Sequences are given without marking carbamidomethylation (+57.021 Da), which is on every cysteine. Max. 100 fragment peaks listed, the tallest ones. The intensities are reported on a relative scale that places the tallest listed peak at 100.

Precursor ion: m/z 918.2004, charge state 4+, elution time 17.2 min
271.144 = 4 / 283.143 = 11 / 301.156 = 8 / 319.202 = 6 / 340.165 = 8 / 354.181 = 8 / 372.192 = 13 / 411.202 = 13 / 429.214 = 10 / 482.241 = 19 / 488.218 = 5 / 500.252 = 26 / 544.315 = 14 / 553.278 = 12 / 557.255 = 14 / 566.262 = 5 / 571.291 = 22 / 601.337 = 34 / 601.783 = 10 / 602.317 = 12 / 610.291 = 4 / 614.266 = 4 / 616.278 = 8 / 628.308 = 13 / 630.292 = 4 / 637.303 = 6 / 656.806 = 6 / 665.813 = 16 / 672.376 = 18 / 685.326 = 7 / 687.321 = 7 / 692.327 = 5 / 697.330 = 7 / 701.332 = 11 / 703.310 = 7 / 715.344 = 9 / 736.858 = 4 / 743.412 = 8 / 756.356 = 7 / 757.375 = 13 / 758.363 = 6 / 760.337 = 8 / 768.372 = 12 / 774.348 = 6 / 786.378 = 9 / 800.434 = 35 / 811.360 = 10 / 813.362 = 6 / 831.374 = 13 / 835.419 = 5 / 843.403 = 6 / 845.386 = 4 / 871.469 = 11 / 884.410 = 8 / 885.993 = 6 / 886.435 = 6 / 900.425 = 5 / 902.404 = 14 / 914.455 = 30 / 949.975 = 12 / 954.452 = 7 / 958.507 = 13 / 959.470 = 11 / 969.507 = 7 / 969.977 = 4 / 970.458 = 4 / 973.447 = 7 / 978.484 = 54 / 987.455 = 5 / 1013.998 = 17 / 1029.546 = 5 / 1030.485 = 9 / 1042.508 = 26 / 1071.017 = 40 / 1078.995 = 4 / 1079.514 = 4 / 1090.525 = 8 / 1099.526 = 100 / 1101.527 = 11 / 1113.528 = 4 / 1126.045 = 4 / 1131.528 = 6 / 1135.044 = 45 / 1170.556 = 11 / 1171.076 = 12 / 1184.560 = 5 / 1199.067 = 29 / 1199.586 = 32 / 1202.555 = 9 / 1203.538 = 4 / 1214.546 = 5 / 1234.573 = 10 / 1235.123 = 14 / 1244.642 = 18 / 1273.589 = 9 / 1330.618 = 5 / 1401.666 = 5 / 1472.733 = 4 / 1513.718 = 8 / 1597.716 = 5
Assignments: y19 2+ 1135.044 | b10 1199.586 | y7 914.455 | b11 2+ 665.813 | int ELW-H2O 411.202 | y12 2+ 757.375 | y6-NH3 768.372 | b12 2+ 701.332 | y20 2+ 1170.556 | int ELW 429.214 | b18 2+ 1030.485 | b14 2+ 786.378 | y12 1513.718 | int PLYDAH 697.330 | b17-NH3 2+ 973.447 | b18 3+ 687.321 | b11-H2O 2+ 656.806 | b29 3+ 1131.528 | b15-NH3 2+ 843.403 | b12 1401.666 | b11 1330.618 | b12-H2O 2+ 692.327 | y10-H2O 2+ 610.291 | y19-H2O 2+ 1126.045 | b19 2+ 1078.995
Candidate: EQLSDHFKDVMAGLMYPPPLYDAHELWHAMK
Match confidence: good
Modifications: none | Chemical formula: C168H245N41O46S3 | Matched intensity: 24% | Cleavages seen: 8 of 30 | Precursor neutral mass: 3668.772 Da

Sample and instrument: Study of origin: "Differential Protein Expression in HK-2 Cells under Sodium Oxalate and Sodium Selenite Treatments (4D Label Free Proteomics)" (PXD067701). Species of origin: Homo sapiens. Recorded for this sample: strain: HK-2; material: cells; treatment: sodium oxalate. Digestion protease: trypsin. Instrument: Q Exactive, HCD.